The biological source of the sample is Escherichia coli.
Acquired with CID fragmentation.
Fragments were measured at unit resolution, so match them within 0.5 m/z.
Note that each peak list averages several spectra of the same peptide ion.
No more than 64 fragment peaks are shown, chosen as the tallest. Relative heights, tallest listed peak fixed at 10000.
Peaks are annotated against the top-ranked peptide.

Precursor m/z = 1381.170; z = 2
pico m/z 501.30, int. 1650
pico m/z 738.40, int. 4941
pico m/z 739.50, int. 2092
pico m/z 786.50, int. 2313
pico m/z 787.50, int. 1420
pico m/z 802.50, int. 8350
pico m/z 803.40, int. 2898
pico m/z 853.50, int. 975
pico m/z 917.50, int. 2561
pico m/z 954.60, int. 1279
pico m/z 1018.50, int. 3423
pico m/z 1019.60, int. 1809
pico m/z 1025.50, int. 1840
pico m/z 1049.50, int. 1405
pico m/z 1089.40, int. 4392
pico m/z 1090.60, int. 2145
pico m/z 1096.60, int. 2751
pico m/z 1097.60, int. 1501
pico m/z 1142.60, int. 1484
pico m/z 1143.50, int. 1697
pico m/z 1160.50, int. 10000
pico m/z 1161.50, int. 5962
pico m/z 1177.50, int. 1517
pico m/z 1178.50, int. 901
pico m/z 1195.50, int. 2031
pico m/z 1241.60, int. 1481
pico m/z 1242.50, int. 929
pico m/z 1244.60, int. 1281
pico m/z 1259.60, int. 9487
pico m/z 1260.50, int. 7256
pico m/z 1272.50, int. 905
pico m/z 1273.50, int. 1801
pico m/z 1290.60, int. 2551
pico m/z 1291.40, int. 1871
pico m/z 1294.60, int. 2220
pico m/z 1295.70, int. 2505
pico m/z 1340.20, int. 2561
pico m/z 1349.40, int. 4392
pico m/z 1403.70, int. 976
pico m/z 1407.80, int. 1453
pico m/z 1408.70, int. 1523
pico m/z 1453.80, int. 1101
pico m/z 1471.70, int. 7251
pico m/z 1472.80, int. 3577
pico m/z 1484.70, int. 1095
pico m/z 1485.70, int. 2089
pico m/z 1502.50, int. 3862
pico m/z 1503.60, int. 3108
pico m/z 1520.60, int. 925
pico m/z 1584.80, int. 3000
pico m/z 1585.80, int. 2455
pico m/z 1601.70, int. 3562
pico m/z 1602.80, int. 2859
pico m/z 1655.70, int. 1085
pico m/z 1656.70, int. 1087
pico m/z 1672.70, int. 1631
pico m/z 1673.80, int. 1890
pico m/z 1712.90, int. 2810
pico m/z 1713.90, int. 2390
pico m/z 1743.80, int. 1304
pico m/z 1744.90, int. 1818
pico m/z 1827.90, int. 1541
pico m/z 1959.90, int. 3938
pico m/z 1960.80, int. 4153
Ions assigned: 501.30: y4; 802.50: y7; 803.40: b8; 917.50: y8 or b9-17; 1018.50: y9; 1019.60: y9 isotope; 1049.50: b10; 1089.40: y10 or b11-17; 1142.60: y11-18; 1143.50: y11-17 or y23(2+); 1160.50: y11; 1161.50: y11 isotope; 1177.50: b12; 1178.50: b12 isotope; 1241.60: y12-18 or y25-18(2+); 1259.60: y12; 1260.50: y12 isotope; 1272.50: b13-18; 1273.50: b13-17; 1290.60: b13; 1291.40: b13 isotope; 1403.70: b14; 1453.80: y14-18; 1471.70: y14; 1472.80: y14 isotope; 1484.70: b15-18; 1485.70: b15-17; 1584.80: y15; 1585.80: y15 isotope; 1601.70: b16; 1602.80: b16 isotope; 1655.70: b17-17 or y16; 1672.70: b17; 1673.80: b17 isotope; 1712.90: y17; 1713.90: y17 isotope; 1743.80: b18; 1827.90: y18; 1959.90: b20; 1960.80: b20 isotope
Leading candidate: NM[Oxidation]ITGAAQMDGAILVVAATDGPM[Oxidation]PQTR, 70%; NMITGAAQM[Oxidation]DGAILVVAATDGPM[Oxidation]PQTR, 30%
The site of the modification is ambiguous.